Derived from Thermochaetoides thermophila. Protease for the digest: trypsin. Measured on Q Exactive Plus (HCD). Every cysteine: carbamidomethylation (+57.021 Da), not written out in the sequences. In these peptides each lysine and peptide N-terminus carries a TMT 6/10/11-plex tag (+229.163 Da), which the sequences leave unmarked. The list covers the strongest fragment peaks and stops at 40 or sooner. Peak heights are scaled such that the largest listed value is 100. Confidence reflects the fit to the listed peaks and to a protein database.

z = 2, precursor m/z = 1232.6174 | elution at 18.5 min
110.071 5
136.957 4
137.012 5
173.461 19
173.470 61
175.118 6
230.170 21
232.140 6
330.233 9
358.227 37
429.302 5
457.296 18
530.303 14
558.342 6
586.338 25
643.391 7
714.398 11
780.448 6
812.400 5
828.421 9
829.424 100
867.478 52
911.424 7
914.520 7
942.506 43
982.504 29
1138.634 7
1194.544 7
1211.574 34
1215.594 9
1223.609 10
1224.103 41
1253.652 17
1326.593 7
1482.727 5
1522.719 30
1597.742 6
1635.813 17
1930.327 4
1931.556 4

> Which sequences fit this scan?
QVEQDLPVDNDDSHIANIGR - almost certain, 99%

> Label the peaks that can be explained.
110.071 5 immonium H
136.957 4 unknown
137.012 5 unknown
173.461 19 unknown
173.470 61 unknown
175.118 6 y1
230.170 21 whole tag
232.140 6 y2
330.233 9 a1
358.227 37 b1
429.302 5 a2
457.296 18 b2
530.303 14 y5
558.342 6 a3
586.338 25 b3
643.391 7 y6
714.398 11 b4
780.448 6 y7
812.400 5 b5-NH3
828.421 9 unknown
829.424 100 b5
867.478 52 y8
911.424 7 b14++
914.520 7 unknown
942.506 43 b6
982.504 29 y9
1138.634 7 b8
1194.544 7 y11-NH3
1211.574 34 y11
1215.594 9 unknown
1223.609 10 parent-H2O++
1224.103 41 parent-NH3++
1253.652 17 b9
1326.593 7 y12
1482.727 5 b11
1522.719 30 y14
1597.742 6 b12
1635.813 17 y15
1930.327 4 unknown
1931.556 4 unknown